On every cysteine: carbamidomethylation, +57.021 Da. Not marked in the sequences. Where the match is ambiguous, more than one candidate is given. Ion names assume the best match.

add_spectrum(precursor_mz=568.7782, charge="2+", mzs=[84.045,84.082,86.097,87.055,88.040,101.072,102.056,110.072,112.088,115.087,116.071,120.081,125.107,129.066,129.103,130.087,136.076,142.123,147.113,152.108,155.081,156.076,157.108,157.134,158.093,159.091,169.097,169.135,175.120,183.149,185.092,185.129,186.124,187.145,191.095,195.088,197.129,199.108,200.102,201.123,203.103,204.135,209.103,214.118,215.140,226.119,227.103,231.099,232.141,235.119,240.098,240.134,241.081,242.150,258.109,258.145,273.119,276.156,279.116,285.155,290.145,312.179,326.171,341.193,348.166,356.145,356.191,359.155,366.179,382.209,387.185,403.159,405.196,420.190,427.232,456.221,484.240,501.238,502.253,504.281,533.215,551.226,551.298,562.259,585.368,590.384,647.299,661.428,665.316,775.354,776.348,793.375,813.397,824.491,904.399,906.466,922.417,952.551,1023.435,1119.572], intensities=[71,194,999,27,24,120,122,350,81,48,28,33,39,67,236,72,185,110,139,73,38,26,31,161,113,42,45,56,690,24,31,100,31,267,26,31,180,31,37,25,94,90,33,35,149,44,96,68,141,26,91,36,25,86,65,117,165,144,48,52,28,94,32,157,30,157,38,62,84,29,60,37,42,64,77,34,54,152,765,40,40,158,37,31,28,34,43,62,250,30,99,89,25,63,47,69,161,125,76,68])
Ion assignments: 147.113 y1, 276.156 y2, 405.196 y3, 502.253 y4, 665.316 y5, 793.375 y6, 922.417 y7, 215.140 b2, 129.103 y1-18, 130.087 y1-17, 258.145 y2-18, 387.185 y3-18, 484.240 y4-18, 647.299 y5-18, 776.348 y6-17, 904.399 y7-18, 197.129 b2-18, 326.171 b3-18, 187.145 a2, 356.145 int(PEE), 359.155 int(TEQ), 84.045 Imm-E-18, 84.082 Imm-K-17, 86.097 Imm-L/I, 101.072 Imm-Q, 102.056 Imm-E, 136.076 Imm-Y
Leading candidate: LTEQYPEEK
Confidence: high, 99%
Mods: none
Elemental formula: C50H77N11O19
Monoisotopic mass: 1135.5397 Da
Precursor error: +1.9 ppm
Bond coverage: 7 of 8
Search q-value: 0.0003

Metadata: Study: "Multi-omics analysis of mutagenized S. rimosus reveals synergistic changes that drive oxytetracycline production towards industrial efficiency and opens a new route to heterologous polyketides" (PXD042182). Material from Streptomyces rimosus subsp. rimosus was analysed. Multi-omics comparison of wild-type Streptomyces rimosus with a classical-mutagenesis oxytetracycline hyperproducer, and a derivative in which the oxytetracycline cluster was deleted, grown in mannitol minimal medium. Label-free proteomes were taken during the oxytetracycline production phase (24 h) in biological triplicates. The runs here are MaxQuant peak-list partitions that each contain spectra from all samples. Sample conditions: material: cells. Proteins were proteolysed with trypsin. Note that the instrument was Q Exactive HF. Processing: isotope clusters collapsed and converted to charge 1; other peaks left as measured.